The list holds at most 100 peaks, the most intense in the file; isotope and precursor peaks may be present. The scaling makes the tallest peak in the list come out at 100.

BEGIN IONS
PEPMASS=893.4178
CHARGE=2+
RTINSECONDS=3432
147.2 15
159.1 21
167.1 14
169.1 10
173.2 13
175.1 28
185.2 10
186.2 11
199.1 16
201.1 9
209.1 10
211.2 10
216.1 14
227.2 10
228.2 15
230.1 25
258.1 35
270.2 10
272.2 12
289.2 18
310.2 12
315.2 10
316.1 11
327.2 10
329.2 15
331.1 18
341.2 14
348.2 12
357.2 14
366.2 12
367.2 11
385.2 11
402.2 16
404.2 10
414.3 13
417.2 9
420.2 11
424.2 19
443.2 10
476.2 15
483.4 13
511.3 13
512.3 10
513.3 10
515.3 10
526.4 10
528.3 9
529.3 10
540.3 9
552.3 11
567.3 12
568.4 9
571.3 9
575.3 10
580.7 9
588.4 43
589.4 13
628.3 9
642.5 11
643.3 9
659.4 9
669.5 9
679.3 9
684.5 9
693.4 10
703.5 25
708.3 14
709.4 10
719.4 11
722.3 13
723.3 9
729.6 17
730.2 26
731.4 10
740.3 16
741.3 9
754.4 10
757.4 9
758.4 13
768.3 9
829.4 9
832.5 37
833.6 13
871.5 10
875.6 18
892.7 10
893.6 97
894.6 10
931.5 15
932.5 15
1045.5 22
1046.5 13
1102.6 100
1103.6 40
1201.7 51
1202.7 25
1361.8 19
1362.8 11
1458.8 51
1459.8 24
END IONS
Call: EPTPC[Carbamidomethyl]VGNVEDWLNR
Confidence: 99%
Also possible: -
Modifications: carbamidomethylation on C5
Theoretical neutral mass: 1784.8152 Da
Intensity explained: 41%
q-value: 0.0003
Assigned peaks: 175.1 (y1 +R) | 289.2 (y2 +N) | 402.2 (y3 +L) | 588.4 (y4 +W) | 703.5 (y5 +D) | 832.5 (y6 +E) | 931.5 (y7 +V) | 1045.5 (y8 +N) | 1102.6 (y9 +G) | 1201.7 (y10 +V) | 1361.8 (y11 +C[Carbamidomethyl]) | 1458.8 (y12 +P) | 227.2 (b2 +EP) | 684.5 (b6) | 272.2 (y2-NH3) | 209.1 (b2-H2O) | 310.2 (b3-H2O) | 567.3 (b5-H2O) | 199.1 (a2) | 159.1 (Imm-W) | 589.4 (y4 13C) | 833.6 (y6 13C) | 1046.5 (y8 13C) | 1103.6 (y9 13C) | 1202.7 (y10 13C) | 1362.8 (y11 13C) | 1459.8 (y12 13C)

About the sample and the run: This one is from Trypanosoma brucei. The sample: strain: procyclic form 29-13; material: mitochondrial extract; extract: streptavidin pulldown of biotinylated proteins; genotype: RESC6-TurboID, RESC14 RNAi. Peptides were generated by digestion with trypsin. Tandem mass spectra were obtained on Orbitrap Fusion Lumos by means of HCD fragmentation. MS2 resolution: low (0.5 m/z tolerance).